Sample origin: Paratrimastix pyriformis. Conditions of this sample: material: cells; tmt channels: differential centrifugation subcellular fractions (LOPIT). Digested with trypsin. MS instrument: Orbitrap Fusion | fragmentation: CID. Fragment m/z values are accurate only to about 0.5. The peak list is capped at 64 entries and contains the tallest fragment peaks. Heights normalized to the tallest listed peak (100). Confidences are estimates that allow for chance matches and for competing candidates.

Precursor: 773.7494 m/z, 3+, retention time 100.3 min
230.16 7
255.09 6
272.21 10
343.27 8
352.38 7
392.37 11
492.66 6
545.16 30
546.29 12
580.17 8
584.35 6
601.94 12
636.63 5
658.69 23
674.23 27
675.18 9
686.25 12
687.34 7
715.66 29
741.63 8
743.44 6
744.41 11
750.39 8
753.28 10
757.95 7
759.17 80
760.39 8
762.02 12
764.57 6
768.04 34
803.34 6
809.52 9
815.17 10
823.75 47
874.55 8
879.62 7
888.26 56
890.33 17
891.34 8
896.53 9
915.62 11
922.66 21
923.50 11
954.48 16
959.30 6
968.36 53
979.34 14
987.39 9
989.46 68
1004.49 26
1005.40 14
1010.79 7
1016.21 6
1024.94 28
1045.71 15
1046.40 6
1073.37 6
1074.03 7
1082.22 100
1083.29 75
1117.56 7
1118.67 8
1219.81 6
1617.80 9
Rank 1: [TMT6plex]-IFGRPLSTTLNSEEC[Carbamidomethyl]IPR (99%)
Molecular formula: C98[13C]4H168N27[15N]O31S | Theoretical neutral mass: 2318.2256 Da | Error: +0.4 ppm | Cleavages seen: 11 of 17 | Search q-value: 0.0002 | Measured neutral mass: 2318.226 Da
Interpreted peaks:
y2-NH3 255.09
y2 272.21
b1 343.27
b4^2+ 352.38
y4 545.16
y4 isotope 546.29
b9^2+ 601.94
b10^2+ 658.69
y5 674.23
y5 isotope 675.18
b4-NH3 686.25
b4-NH3 isotope 687.34
b11^2+ 715.66
b12-NH3^2+ or b12-H2O^2+ 750.39
b12^2+ 759.17
precursor-H2O^3+ 768.04
y6 803.34
b13^2+ 823.75
b14^2+ 888.26
y7 890.33
y7 isotope 891.34
b6-NH3 896.53
y16^2+ 915.62
b15^2+ 968.36
y8-NH3 987.39
y17^2+ 989.46
y8 1004.49
y8 isotope 1005.40
b16^2+ 1024.94
y9 1117.56